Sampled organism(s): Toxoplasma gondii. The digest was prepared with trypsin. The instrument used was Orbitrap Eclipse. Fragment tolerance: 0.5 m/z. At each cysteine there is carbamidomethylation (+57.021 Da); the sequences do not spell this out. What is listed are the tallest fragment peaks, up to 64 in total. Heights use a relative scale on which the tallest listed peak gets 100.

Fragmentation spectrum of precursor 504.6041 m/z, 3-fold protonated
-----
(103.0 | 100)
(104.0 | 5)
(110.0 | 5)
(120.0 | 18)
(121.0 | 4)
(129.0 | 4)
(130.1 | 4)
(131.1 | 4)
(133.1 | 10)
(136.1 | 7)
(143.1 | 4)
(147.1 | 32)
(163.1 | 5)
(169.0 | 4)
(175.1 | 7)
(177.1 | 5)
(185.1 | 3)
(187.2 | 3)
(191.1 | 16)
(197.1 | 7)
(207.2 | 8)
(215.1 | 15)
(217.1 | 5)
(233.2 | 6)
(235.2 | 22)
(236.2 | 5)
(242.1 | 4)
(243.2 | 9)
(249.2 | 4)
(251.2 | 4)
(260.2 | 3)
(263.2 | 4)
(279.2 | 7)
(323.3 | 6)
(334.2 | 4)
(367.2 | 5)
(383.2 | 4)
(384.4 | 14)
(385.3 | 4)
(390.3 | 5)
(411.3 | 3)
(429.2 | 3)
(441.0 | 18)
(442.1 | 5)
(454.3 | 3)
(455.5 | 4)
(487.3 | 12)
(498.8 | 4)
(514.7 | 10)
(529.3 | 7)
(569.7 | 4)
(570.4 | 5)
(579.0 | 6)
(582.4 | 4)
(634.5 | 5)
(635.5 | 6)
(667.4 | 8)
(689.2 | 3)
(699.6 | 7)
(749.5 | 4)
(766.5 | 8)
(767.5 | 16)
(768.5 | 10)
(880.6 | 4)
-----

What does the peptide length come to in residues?
It contains 13 residues.

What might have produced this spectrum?
EILEFLGQQHAAR
Confidence: almost certain, 99%

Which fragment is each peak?
110.0 (immonium H), 120.0 (immonium F), 175.1 (y1), 215.1 (a2), 243.2 (b2), 384.4 (y7++), 441.0 (y8++), 454.3 (y4), 514.7 (y9++), 579.0 (y10++), 582.4 (y5), 635.5 (y11++), 767.5 (y7), 768.5 (y7 isotope), 880.6 (y8)

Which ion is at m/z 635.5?
m/z 635.5 is due to y11++, that is, the last 11 residues (LEFLGQQHAAR), charge 2+.

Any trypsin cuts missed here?
No, none.